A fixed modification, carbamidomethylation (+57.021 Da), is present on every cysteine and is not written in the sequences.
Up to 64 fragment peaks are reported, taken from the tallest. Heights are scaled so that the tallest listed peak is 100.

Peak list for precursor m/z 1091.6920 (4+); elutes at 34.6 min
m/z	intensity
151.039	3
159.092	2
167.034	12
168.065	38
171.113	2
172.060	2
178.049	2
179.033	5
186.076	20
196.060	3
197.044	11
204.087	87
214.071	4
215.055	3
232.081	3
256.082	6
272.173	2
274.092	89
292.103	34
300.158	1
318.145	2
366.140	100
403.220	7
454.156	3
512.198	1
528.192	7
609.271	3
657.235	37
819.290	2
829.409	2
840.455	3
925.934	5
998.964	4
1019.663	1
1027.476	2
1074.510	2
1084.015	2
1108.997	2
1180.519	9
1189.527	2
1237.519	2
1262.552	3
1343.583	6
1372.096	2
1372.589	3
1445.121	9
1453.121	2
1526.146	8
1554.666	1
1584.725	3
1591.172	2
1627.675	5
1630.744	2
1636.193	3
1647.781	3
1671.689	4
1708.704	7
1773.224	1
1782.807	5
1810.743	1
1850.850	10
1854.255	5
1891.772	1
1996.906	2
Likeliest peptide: unidentified
Neutral mass: 4362.739 Da

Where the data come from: In terms of species, the sample is from Homo sapiens. The study maps the protease cleavage sites that release shed mesothelin (MSLN) from cells, to support an antibody and CAR T cells that bind the juxta-membrane region. Shed MSLN was immunoaffinity-purified from patient ascites, fractionated and trypsin-digested to identify its C-terminal ends by LC-MS. Experimental condition: material: ascites; extract: anti-MSLN affinity-purified shed MSLN, trypsin digest; fraction: fraction 4. The proteins were cleaved with trypsin. The mass spectrometer was Orbitrap Fusion.